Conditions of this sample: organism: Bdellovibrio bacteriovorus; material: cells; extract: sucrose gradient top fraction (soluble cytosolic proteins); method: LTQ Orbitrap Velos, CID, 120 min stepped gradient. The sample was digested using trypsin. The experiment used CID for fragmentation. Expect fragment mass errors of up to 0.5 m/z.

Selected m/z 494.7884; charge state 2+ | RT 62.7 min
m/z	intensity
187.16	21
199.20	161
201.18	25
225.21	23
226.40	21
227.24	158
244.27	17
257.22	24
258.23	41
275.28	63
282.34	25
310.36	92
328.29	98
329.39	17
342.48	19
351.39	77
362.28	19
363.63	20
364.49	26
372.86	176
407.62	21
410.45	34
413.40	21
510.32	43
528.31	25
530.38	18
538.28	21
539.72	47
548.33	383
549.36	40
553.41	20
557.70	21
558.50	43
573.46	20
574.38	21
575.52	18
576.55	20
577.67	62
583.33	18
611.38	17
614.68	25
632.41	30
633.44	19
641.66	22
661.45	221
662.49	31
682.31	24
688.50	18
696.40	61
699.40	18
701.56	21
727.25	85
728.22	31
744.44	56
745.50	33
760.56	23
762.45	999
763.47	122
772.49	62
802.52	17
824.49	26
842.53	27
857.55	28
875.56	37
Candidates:
  LLTLSGEQK (99%)
Elemental formula: C43H77N11O15
Monoisotopic mass: 987.5601 Da
Precursor error: +2.2 ppm
Species: Bdellovibrio bacteriovorus
Interpreted peaks: 199.20 = a2, 227.24 = b2, 257.22 = y2-H2O, 258.23 = y2-NH3, 275.28 = y2, 310.36 = b3-H2O, 328.29 = b3, 372.86 = y7-H2O²⁺, 413.40 = a4, 510.32 = b5-H2O, 528.31 = b5, 548.33 = y5, 549.36 = y5 13C, 661.45 = y6, 662.49 = y6 13C, 696.40 = b7-H2O, 744.44 = y7-H2O, 762.45 = y7, 763.47 = y7 13C, 824.49 = b8-H2O, 842.53 = b8, 857.55 = y8-H2O, 875.56 = y8